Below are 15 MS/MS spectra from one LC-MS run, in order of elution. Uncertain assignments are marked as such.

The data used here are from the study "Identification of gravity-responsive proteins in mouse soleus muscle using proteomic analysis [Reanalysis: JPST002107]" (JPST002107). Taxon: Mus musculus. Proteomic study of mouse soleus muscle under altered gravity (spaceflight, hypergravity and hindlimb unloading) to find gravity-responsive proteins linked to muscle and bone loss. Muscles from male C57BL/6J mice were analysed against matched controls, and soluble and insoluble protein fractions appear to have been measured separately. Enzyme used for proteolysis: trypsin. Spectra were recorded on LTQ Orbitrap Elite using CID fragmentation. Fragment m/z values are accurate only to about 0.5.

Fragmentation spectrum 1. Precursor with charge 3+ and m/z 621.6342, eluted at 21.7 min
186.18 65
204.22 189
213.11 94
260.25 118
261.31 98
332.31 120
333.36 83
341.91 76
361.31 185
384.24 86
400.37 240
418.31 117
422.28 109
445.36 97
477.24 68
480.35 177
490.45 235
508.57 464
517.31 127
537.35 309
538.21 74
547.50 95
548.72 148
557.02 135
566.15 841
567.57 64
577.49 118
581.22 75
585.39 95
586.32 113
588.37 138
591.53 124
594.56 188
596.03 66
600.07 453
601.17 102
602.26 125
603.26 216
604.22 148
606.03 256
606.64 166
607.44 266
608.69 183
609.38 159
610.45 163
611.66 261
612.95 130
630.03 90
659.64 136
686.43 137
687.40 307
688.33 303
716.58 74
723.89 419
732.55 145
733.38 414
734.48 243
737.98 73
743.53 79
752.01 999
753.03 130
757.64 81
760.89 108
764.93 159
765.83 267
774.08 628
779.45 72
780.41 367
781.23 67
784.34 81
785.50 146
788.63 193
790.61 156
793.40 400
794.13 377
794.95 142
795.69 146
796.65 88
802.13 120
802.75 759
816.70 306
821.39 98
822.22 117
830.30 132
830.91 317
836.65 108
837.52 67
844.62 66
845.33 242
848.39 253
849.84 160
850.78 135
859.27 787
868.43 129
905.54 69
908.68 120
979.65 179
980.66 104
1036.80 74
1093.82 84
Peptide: none found

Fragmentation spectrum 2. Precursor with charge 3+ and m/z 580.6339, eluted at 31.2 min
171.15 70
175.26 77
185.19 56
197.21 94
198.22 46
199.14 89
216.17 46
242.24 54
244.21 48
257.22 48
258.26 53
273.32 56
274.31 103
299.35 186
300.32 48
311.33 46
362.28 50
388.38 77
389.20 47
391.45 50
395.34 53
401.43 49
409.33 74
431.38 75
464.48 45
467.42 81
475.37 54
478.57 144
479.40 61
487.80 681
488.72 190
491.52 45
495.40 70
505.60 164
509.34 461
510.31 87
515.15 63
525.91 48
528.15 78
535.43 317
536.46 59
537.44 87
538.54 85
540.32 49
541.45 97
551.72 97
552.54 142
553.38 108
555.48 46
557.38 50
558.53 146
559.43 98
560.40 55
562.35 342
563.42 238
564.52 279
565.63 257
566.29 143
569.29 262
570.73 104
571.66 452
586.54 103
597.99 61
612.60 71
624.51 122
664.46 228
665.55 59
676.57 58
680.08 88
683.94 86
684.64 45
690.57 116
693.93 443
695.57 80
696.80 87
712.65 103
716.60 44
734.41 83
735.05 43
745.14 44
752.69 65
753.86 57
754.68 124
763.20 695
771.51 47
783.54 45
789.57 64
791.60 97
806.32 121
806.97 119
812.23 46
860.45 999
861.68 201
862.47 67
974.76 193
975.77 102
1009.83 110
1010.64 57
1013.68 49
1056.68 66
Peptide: [Carbamidomethyl]-ASGTNDKPGGPHYILR
ID confidence: likely, 75%
Lower-ranked matches: none
Ions assigned: y1 (175.26); b2 (216.17); y3 (401.43); y9²⁺ (505.60); y14³⁺ (509.34); y4 (564.52); y10²⁺ (569.29); y12²⁺ (683.94); y13²⁺ (734.41); y14²⁺ (763.20); b15²⁺ (783.54); y15²⁺ (806.32)

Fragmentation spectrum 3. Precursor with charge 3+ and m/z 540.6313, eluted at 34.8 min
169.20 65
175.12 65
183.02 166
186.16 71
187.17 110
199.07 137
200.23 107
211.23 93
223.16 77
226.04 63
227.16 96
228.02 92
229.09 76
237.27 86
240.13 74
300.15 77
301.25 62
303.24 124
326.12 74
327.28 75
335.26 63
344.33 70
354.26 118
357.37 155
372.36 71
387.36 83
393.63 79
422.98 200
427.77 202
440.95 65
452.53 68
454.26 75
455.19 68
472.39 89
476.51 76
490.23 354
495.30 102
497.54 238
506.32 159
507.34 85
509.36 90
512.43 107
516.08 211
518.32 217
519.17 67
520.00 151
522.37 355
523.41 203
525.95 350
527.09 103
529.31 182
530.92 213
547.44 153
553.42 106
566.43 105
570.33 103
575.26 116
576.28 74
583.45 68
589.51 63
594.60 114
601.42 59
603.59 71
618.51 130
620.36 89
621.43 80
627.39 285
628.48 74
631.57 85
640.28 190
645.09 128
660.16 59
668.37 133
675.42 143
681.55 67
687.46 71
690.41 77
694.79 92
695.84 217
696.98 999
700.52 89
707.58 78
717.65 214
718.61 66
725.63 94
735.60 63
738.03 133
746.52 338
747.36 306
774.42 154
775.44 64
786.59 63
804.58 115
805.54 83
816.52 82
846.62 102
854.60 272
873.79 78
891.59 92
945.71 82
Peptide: KVINDFVEK[Carbamidomethyl]GTQGK
ID confidence: toss-up, 40%
Lower-ranked matches: KVIND[Carbamidomethyl]FVEKGTQGK, long shot, 10%; KVINDFVE[Carbamidomethyl]KGTQGK, long shot, 10%; KVINDFVEKGTQGK[Carbamidomethyl], long shot, 10%
Too few site-determining ions to place the modification firmly.
Ions assigned, taking the likeliest candidate: y2-H2O (186.16); y8²⁺ (452.53); y5 (490.23); y9²⁺ (525.95); b5 (570.33); y10²⁺ (583.45); b10²⁺ (594.60); y11²⁺ (640.28); b11²⁺ (645.09); y6 (675.42); y12²⁺ (696.98); y13²⁺ (746.52); y7 (804.58); b7 (816.52)

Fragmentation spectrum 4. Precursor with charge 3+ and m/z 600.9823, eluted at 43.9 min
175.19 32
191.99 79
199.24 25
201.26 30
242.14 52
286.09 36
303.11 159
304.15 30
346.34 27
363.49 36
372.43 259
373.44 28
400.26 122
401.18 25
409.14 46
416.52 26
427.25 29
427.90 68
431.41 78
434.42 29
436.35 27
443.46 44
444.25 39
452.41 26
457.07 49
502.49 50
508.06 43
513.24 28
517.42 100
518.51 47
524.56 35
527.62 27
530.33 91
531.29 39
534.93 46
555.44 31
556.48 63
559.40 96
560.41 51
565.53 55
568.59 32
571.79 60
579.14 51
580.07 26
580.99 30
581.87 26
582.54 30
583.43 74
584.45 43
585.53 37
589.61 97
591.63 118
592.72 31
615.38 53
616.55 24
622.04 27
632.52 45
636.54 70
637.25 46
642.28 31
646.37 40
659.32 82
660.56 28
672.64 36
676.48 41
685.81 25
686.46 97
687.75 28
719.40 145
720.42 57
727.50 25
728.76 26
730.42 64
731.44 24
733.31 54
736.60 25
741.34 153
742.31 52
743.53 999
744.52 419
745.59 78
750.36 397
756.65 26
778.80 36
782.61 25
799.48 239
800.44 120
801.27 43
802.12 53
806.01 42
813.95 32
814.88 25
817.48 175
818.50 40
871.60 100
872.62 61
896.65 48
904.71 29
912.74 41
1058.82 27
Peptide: [Carbamyl]-MQQVEASLQPETLRK
ID confidence: very likely, 85%
Lower-ranked matches: none
Modifications: carbamylation on the N-terminus; Chemical formula: C75H129N23O26S; Intensity explained: 50%; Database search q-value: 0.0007; Residues whose order the peaks leave open: Q3-V4, T12-K15
Ions assigned: b1 (175.19); b2 (303.11); y6²⁺ (372.43); b7-H2O²⁺ (400.26); y7²⁺ (436.35); y4 (517.42); y4 iso1 (518.51); b4 (530.33); b4 iso1 (531.29); y5 (646.37); b5 (659.32); b6 (730.42); b6 iso1 (731.44); y6 (743.53); y6 iso1 (744.52); y13²⁺ or b13²⁺ (750.36); b7-H2O (799.48); b7-H2O iso1 (800.44); b7 (817.48); b7 iso1 (818.50); y7 (871.60); y7 iso1 (872.62)

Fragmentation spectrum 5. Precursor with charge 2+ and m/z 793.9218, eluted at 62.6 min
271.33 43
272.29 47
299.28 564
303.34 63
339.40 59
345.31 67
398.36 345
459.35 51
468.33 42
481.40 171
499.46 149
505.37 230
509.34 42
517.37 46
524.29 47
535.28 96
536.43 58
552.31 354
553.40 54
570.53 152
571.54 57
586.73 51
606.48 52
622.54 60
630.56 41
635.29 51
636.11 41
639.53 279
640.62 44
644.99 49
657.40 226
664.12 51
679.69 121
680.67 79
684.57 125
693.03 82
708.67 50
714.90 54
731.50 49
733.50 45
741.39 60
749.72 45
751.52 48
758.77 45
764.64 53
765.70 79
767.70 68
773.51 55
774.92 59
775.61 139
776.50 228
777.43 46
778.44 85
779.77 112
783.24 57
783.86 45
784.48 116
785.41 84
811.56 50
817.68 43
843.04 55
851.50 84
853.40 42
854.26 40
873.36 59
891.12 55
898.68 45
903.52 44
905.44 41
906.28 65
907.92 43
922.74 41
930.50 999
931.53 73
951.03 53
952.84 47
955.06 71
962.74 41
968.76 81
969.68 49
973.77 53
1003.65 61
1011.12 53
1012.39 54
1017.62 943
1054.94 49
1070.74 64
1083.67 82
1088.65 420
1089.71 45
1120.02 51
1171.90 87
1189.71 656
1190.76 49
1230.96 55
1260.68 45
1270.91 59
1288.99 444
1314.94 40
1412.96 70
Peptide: [Carbamidomethyl]-LQVTASPQSLC[Carbamidomethyl]GLR
ID confidence: likely, 70%
Lower-ranked matches: none
Ions assigned: b2 (299.28); y3 (345.31); b3 (398.36); b4-H2O (481.40); b4 (499.46); y4 (505.37); b5-H2O (552.31); b5 (570.53); b5 iso1 (571.54); b6-H2O (639.53); b6-H2O iso1 (640.62); y12²⁺ (644.99); b6 (657.40); y8 (930.50); y8 iso1 (931.53); y9 (1017.62); y10-H2O (1070.74); y10 (1088.65); y10 iso1 (1089.71); y11 (1189.71); y11 iso1 (1190.76); y12 (1288.99); b13 (1412.96)

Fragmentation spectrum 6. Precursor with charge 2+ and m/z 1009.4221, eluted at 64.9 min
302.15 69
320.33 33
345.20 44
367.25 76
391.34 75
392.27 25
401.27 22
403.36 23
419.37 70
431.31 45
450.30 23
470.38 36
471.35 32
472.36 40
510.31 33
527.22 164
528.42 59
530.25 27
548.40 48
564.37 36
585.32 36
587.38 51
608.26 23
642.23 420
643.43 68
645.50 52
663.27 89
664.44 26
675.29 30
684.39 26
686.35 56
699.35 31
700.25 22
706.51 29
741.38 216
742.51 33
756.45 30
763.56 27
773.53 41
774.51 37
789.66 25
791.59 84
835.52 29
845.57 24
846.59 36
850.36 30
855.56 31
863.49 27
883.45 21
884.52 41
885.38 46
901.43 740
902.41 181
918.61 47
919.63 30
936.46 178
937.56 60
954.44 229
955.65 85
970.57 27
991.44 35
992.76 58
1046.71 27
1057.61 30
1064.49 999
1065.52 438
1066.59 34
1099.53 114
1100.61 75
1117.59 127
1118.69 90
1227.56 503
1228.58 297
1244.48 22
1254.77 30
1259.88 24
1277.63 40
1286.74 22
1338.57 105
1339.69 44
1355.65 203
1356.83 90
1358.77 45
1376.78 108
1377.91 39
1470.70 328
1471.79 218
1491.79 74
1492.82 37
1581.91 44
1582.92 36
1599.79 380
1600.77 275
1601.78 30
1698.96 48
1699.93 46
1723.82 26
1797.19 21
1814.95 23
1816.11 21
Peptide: no reliable match

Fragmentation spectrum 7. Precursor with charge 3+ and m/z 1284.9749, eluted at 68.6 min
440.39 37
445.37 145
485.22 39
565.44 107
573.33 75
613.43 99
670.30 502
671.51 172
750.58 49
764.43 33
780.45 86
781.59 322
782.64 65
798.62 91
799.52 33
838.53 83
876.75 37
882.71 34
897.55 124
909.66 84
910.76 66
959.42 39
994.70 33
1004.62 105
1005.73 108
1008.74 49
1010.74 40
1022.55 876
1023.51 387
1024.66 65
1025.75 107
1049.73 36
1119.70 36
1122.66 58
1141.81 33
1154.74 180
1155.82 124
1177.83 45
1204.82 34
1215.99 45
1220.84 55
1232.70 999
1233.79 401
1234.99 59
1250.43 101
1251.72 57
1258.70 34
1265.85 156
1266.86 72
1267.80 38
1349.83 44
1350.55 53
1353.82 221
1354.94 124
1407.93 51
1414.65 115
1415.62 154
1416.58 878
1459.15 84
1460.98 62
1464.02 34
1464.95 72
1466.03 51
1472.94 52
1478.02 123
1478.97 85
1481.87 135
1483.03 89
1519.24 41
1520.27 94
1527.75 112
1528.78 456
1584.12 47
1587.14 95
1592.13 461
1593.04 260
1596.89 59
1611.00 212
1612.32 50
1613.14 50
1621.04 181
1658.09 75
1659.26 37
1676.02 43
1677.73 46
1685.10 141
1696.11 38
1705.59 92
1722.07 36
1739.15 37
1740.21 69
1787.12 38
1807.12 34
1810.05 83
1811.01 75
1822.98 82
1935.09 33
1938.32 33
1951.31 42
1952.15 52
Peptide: KGSPDQPQALPLPEQAQEQAQEQAQEQVQPKPLES selected as M+1
ID confidence: toss-up, 60%
Lower-ranked matches: KGSPDQPQALPLPEQAQEQAQ[Deamidated]EQAQEQVQPKPLES, long shot, 15%
Ions assigned, taking the likeliest candidate: y4 (445.37); b5 (485.22); y5 (573.33); b6 (613.43); y6 (670.30); y7-H2O (780.45); y7-NH3 (781.59); y7-NH3 iso1 (782.64); y7 (798.62); y7 iso1 (799.52); b8 (838.53); y8 (897.55); b9 (909.66); b10-H2O (1004.62); y9 (1025.75); b11 (1119.70); y10 (1154.74); y10 iso1 (1155.82); a12 (1204.82); b12 (1232.70); b12 iso1 (1233.79); b23²⁺ (1250.43); b25²⁺ (1349.83); y12 (1353.82); y12 iso1 (1354.94); b26²⁺ (1414.65); y25²⁺ (1415.62); y13 (1481.87); y13 iso1 (1483.03); b28²⁺ (1527.75); b29²⁺ (1592.13); y14 (1611.00); b16 (1658.09); b16 iso1 (1659.26); y16 (1810.05); y16 iso1 (1811.01)

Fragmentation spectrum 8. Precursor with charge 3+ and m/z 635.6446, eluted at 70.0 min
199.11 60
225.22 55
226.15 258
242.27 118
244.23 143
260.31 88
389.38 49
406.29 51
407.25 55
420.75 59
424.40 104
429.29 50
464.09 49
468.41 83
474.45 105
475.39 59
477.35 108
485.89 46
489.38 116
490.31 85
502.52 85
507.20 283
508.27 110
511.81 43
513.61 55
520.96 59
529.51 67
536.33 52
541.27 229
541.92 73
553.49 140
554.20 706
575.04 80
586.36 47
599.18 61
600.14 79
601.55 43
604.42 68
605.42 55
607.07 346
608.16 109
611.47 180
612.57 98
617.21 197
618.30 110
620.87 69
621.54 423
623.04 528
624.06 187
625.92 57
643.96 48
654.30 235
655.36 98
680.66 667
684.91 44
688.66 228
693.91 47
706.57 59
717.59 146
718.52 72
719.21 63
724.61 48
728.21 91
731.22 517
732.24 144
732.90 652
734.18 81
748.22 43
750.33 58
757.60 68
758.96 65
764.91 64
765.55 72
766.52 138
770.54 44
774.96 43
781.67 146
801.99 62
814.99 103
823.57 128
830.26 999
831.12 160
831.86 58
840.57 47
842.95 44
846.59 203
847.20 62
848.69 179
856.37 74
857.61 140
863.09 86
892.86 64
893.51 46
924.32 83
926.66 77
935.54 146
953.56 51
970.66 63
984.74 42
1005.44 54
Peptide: [Carbamyl]-HFRDEELSC[Carbamidomethyl]SVLELK
ID confidence: likely, 80%
Lower-ranked matches: none
Ions assigned: y2 (260.31); y3 (389.38); y8²⁺ (468.41); y4 (502.52); b8²⁺ (529.51); y5 (601.55); y11²⁺ (654.30); y6 (688.66); b13²⁺ (823.57); y7 (848.69); b6 (857.61); y14²⁺ (863.09); y8 (935.54); b7 (970.66)

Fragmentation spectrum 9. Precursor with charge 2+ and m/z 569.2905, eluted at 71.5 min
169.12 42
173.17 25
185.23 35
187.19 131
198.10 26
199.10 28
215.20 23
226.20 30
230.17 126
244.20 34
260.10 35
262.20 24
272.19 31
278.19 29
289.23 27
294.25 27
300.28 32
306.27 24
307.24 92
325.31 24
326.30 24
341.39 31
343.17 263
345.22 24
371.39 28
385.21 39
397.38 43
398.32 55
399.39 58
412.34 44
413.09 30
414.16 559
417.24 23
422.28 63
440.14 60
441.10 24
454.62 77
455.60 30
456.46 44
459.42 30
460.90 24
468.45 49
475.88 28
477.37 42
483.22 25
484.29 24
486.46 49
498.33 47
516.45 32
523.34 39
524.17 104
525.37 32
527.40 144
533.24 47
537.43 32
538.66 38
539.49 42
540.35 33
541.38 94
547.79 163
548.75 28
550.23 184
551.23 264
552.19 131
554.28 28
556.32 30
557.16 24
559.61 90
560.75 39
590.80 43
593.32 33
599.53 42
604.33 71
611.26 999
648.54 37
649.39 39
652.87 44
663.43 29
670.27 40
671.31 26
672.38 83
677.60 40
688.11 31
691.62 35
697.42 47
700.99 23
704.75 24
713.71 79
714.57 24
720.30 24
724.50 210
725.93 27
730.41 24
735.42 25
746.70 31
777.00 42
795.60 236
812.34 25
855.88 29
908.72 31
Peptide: [Carbamyl]-WLAIPDHSR
ID confidence: very likely, 90%
Lower-ranked matches: none
Modifications: carbamylation on the N-terminus; Chemical formula: C51H76N16O14; Intensity explained: 39%; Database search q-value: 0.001; Residues whose order the peaks leave open: P5-D6, S8-R9
Ions assigned: b1 (230.17); y2 (262.20); b2-H2O (325.31); b2 (343.17); y3 (399.39); b3 (414.16); b4 (527.40); y5 (611.26); y6 (724.50); y7 (795.60)

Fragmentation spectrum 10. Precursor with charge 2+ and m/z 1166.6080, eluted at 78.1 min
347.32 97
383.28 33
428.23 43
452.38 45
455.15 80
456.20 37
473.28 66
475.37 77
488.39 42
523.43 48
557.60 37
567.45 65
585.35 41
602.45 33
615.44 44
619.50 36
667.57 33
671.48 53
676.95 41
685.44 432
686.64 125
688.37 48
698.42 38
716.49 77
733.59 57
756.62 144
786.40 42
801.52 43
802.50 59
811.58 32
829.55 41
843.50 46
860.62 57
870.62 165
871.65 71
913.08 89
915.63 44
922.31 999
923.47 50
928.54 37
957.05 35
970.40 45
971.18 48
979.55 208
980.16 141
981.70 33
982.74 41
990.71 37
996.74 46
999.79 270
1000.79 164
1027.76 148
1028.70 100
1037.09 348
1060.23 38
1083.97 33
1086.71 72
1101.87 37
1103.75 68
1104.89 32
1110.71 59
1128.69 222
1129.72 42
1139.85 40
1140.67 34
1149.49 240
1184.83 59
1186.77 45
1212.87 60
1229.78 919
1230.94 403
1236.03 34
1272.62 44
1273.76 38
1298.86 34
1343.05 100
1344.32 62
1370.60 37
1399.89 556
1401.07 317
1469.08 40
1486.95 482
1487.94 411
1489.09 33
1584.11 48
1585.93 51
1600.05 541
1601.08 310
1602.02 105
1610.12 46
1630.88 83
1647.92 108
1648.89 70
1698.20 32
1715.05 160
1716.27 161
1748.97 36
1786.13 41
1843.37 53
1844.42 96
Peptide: IFNN[Deamidated]GADLSGITEENAPLKLSK
ID confidence: near certain, 98%
Lower-ranked matches: none
Modifications: deamidation on N4; Chemical formula: C102H166N26O36; Intensity explained: 71%; Residues whose order the peaks leave open: I1-N3, P17-L18, K19-K22
Ions assigned: y3 or a3 (347.32); b4-NH3 (473.28); y4 (475.37); y11²⁺ (615.44); y6-H2O (667.57); y6 (685.44); y6 iso1 (686.64); b7-NH3 (716.49); y7 (756.62); b8-NH3 (829.55); y8 (870.62); y8 iso1 (871.65); y18-H2O²⁺ (913.08); b9-H2O (915.63); y18²⁺ (922.31); y19²⁺ (979.55); y9-H2O (981.70); y9-NH3 (982.74); b10 (990.71); y9 (999.79); y9 iso1 (1000.79); y20-H2O²⁺ (1027.76); b11-NH3 (1086.71); b11 (1103.75); b11 iso1 (1104.89); y10 (1128.69); y10 iso1 (1129.72); b12-H2O (1186.77); y11 (1229.78); y11 iso1 (1230.94); y12 (1343.05); y13 (1399.89); y13 iso1 (1401.07); y14 (1486.95); y14 iso1 (1487.94); y15 (1600.05); y15 iso1 (1601.08); b16-NH3 (1630.88); b16 (1647.92); b16 iso1 (1648.89); y16 (1715.05); y17 (1786.13)

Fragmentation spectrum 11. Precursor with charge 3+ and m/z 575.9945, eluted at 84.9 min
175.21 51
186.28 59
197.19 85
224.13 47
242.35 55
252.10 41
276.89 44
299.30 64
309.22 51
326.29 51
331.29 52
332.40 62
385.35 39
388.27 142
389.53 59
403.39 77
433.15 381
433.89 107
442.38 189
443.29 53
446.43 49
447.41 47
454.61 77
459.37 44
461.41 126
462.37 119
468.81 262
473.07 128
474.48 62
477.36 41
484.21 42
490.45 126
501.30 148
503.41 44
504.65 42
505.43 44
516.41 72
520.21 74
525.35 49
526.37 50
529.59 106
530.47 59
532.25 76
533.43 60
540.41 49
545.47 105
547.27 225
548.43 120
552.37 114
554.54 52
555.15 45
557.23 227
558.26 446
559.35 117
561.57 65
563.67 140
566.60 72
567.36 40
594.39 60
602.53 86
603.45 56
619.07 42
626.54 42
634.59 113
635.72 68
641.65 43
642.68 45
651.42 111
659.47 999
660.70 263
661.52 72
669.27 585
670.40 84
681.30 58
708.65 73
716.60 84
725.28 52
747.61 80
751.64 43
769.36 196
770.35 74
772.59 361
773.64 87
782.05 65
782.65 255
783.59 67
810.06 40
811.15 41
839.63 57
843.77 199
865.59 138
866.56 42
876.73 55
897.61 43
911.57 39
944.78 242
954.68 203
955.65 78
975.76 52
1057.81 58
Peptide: none found

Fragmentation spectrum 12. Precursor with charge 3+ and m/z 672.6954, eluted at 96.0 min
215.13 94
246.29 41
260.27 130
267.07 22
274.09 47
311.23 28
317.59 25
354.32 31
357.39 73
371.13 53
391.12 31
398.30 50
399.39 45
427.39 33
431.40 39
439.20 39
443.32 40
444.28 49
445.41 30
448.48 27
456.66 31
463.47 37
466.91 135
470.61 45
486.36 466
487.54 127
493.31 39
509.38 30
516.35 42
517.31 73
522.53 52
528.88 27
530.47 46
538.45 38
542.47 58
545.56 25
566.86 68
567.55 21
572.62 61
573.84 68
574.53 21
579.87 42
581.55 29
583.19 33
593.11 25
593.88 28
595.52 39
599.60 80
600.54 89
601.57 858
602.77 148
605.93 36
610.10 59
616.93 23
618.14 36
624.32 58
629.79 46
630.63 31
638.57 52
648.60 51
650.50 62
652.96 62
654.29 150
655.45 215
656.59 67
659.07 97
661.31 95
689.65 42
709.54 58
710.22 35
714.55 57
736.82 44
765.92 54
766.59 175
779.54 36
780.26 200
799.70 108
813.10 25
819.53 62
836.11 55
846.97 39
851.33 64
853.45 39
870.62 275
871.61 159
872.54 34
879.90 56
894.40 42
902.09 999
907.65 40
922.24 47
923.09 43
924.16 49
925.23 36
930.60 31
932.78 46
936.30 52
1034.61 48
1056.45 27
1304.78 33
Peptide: ITPFEEK[Carbamidomethyl]MIAEAIPELK
ID confidence: long shot, 35%
Lower-ranked matches: ITPFEEKM[Carbamidomethyl]IAEAIPELK, long shot, 20%; [Carbamidomethyl]-ITPFEEKMIAEAIPELK, long shot, 15%
Too few site-determining ions to place the modification firmly.
Ions assigned, taking the likeliest candidate: b2 (215.13); y2 (260.27); y4 (486.36); y4 iso1 (487.54); b10-H2O²⁺ (600.54); y15³⁺ (601.57); y7 (799.70); y8 (870.62); y8 iso1 (871.61)

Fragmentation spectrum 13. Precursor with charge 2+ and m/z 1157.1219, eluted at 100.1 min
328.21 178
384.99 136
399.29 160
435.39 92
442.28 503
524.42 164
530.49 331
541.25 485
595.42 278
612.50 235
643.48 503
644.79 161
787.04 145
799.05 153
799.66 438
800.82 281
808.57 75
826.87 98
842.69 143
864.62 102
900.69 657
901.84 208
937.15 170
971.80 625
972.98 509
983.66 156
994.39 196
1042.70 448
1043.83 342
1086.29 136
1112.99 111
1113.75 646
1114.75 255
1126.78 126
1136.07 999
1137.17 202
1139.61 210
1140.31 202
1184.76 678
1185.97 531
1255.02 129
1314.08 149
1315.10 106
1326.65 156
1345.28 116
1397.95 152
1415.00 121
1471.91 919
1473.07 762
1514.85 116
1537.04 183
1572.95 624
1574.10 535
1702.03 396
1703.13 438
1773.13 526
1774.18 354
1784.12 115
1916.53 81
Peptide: [Carbamyl]-AVLDVAETGTEAAAATGVIGGIRK
ID confidence: likely, 80%
Lower-ranked matches: none
Ions assigned: y3-NH3 (399.29); b4 (442.28); y5 (530.49); b5 (541.25); b6-NH3 (595.42); b6 (612.50); y6 (643.48); y17²⁺ (787.04); y8 (799.66); y8 iso1 (800.82); y18-H2O²⁺ or b8 (842.69); y9 (900.69); y9 iso1 (901.84); y10 (971.80); y21²⁺ (994.39); y11 (1042.70); y11 iso1 (1043.83); y12 (1113.75); y12 iso1 (1114.75); y13 (1184.76); y15-NH3 (1397.95); y15 (1415.00); y16 (1471.91); y16 iso1 (1473.07); b16 (1514.85); y17 (1572.95); y17 iso1 (1574.10); y18 (1702.03); y18 iso1 (1703.13); y19 (1773.13); y19 iso1 (1774.18); b19 (1784.12)

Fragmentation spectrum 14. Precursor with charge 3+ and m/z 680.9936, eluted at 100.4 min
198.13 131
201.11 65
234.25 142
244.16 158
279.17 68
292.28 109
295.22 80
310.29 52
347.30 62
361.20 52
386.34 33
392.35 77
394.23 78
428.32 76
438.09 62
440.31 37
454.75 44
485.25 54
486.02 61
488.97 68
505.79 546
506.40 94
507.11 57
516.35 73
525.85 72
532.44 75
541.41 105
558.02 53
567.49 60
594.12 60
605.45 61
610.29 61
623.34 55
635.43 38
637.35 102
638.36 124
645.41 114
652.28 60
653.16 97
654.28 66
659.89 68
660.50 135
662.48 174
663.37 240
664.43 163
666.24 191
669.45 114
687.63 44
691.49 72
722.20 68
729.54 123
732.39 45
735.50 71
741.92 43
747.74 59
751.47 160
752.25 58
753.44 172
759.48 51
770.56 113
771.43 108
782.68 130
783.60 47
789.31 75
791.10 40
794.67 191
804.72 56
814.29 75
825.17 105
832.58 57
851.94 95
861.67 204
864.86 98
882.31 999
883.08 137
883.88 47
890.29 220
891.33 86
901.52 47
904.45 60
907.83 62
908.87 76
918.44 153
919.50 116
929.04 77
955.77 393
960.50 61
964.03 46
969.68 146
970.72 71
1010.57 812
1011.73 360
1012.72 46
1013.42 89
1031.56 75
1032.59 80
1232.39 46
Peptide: MM[Oxidation]DFETFLPMLQH[Carbamidomethyl]ISK
ID confidence: toss-up, 55%
Lower-ranked matches: M[Oxidation]MDFETFLPMLQH[Carbamidomethyl]ISK, long shot, 15%
Too few site-determining ions to place the modification firmly.
Ions assigned, taking the likeliest candidate: y2 (234.25); b2 (279.17); y3 (347.30); b3 (394.23); y8²⁺ (505.79); b8²⁺ (516.35); y4 (541.41); y5 (669.45); b6-H2O (753.44); y6 (782.68); y6 iso1 (783.60); y14²⁺ (882.31); b14²⁺ (904.45); b7 (918.44); y15²⁺ (955.77); y8 (1010.57); y8 iso1 (1011.73); b8-H2O (1013.42); b8 (1031.56)

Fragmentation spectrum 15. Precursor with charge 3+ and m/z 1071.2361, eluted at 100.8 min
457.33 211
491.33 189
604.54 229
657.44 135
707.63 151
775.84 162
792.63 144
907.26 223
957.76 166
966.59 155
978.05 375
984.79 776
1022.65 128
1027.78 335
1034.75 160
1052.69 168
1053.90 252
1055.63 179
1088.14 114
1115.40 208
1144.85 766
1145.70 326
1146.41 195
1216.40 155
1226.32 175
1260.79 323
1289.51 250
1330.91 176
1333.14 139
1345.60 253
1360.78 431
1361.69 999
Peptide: ASLQELDLSSNKLGNAGIAALC[Carbamidomethyl]PGLLLPSC[Carbamidomethyl]K selected as M+1
ID confidence: long shot, 30%
Lower-ranked matches: ASLQELDLSSNKLGN[Deamidated]AGIAALC[Carbamidomethyl]PGLLLPSC[Carbamidomethyl]K, long shot, 10%; ASLQELDLSSN[Deamidated]KLGNAGIAALC[Carbamidomethyl]PGLLLPSC[Carbamidomethyl]K, long shot, 10%
Ions assigned, taking the likeliest candidate: y4 (491.33); y5 (604.54); b9 (957.76); y9-H2O (966.59); y9 (984.79); y10 (1144.85); y10 iso1 (1145.70); y26-H2O²⁺ (1333.14); b27²⁺ (1360.78)